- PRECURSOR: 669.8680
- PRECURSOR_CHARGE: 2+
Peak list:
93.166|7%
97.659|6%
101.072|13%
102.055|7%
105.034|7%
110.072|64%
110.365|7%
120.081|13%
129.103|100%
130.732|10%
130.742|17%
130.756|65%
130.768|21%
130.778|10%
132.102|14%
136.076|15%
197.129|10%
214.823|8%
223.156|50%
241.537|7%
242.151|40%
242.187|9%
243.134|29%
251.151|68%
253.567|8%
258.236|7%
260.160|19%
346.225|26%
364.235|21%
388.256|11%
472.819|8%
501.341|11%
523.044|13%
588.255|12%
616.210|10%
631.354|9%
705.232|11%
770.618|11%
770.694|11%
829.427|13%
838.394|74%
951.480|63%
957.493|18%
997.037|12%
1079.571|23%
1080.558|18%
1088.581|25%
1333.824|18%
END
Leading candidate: HLITEEDLKQI
Confidence: 99%
Modified residues: none
Matched intensity: 56%
Organism: Homo sapiens
Fragment ions: b7 (838.39), b2 (251.15), H immonium (110.07), b8 (951.48), a2 (223.16), y2-H2O (242.15), y2-NH3 (243.13), b3-H2O (346.23), y9 (1088.58), b9 (1079.57), b3 (364.24), y2 (260.16), y8-H2O (957.49), y1 (132.10), Q immonium (101.07), y3 (388.26), y4 (501.34), int LK (242.19), E immonium (102.06)

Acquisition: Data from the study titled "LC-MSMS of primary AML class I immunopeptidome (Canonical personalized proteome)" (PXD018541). Organism of origin: Homo sapiens. The peptides were not produced by a protease digestion step. Tandem mass spectra were obtained on Q Exactive HF.